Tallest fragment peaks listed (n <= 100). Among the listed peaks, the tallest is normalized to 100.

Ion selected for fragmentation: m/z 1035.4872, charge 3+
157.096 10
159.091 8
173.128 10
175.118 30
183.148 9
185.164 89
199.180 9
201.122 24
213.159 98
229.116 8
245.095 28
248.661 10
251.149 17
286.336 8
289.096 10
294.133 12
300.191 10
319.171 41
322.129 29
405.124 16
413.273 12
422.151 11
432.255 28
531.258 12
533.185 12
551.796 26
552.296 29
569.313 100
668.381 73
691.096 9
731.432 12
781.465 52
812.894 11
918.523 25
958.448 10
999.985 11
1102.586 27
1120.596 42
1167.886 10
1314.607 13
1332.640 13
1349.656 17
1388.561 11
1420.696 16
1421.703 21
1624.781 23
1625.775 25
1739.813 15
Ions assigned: 159.091 is immonium W, 173.128 is int(IS-CO), 175.118 is y1, 185.164 is a2, 201.122 is int(IS), 213.159 is b2, 245.095 is int(PM(ox)), 251.149 is int(HL), 289.096 is int(C(cam)Q), 300.191 is int(VIS), 319.171 is y3, 405.124 is int(PM(ox)C(cam)), 413.273 is b4, 432.255 is y4, 533.185 is int(PM(ox)C(cam)Q), 551.796 is y9-H2O²⁺, 552.296 is y9-H2O²⁺ M+1, 569.313 is y5, 668.381 is y6, 781.465 is y7, 812.894 is y14²⁺, 918.523 is y8, 1102.586 is y9-H2O, 1120.596 is y9, 1332.640 is y11-NH3, 1349.656 is y11, 1420.696 is y12, 1421.703 is y12 M+1, 1624.781 is y14, 1625.775 is y14 M+1, 1739.813 is y15
Best candidate: IVISPM(ox)C(cam)QYSAVDGFANDW(ox)HLVHLGSR
Conf.: 85%
Mods: oxidation on M6, carbamidomethylation on C7 and oxidation on W19
Molecular formula: C137H206N38O41S2
Bonds covered: 14 of 26
Protein's organism: Flavobacterium johnsoniae
Order not shown by the fragments: I1-V2, I3-S4, P5-V12, G14-F15, N17-D18, G25-S26

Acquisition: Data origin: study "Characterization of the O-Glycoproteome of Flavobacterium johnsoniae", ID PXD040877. Species sampled: Flavobacterium johnsoniae UW101. Sample conditions: strain: UW101; material: soluble fraction; extract: SDS-PAGE gel bands, trypsin digest. Enzyme used for proteolysis: trypsin. Source instrument: Orbitrap Fusion Lumos.